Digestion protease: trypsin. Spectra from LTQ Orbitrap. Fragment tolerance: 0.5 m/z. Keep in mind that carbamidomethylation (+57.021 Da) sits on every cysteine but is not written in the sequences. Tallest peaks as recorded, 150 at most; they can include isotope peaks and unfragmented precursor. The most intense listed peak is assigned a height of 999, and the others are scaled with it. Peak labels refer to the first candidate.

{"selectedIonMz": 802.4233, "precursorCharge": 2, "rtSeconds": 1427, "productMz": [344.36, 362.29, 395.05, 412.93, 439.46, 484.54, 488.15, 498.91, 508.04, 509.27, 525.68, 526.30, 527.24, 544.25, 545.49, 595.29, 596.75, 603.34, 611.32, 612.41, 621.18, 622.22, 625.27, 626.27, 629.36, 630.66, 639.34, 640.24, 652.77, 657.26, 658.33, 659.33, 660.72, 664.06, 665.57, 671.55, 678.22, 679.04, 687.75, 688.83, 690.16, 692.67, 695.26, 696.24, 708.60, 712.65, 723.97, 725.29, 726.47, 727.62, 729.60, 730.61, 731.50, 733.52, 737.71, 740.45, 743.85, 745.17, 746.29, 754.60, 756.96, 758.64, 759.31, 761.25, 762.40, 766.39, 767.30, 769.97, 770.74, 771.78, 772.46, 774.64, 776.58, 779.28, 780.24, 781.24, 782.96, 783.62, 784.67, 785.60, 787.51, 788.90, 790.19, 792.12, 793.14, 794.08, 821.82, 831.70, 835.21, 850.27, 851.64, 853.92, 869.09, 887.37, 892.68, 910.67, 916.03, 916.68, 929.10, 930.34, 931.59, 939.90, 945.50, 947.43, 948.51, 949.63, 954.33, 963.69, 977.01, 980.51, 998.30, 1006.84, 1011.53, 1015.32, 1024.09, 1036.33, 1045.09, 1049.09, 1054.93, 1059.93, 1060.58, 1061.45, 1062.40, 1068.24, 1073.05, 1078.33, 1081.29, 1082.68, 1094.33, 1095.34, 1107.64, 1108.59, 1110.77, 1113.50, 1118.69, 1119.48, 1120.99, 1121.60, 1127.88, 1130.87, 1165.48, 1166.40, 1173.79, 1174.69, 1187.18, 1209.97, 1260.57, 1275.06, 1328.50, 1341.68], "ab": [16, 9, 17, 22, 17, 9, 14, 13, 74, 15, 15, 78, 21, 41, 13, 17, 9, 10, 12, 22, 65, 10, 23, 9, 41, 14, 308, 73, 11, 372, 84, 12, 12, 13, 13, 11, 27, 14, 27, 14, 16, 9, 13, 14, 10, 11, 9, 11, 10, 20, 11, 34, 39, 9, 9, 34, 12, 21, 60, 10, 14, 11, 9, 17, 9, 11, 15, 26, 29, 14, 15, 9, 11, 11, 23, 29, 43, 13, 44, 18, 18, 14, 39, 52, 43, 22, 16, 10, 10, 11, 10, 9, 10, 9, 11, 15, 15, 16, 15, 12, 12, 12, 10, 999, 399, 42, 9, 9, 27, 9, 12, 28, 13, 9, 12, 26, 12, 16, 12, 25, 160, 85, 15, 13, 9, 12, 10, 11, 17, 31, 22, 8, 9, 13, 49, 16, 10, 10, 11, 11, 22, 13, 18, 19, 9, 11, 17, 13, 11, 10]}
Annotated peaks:
| m/z | ion |
|---|---|
| 526.30 | b5-H2O |
| 527.24 | b5-H2O isotope |
| 544.25 | b5 |
| 625.27 | y4 |
| 626.27 | y4 isotope |
| 629.36 | a6 |
| 639.34 | b6-H2O |
| 640.24 | b6-H2O isotope |
| 657.26 | b6 |
| 658.33 | b6 isotope |
| 947.43 | y7 |
| 948.51 | y7 isotope |
| 1060.58 | y8 |
| 1061.45 | y8 isotope |
| 1165.48 | b10 |
| 1166.40 | b10 isotope |
ID: TELSLLPPQWYEK (99%)
Molecular formula: C76H114N16O22
Precursor error: +1.7 ppm
Intensity explained: 54%
Cleavages seen: 4 of 12
Order not fixed by the main ion series: T1-L5, P7-Q9, Y11-K13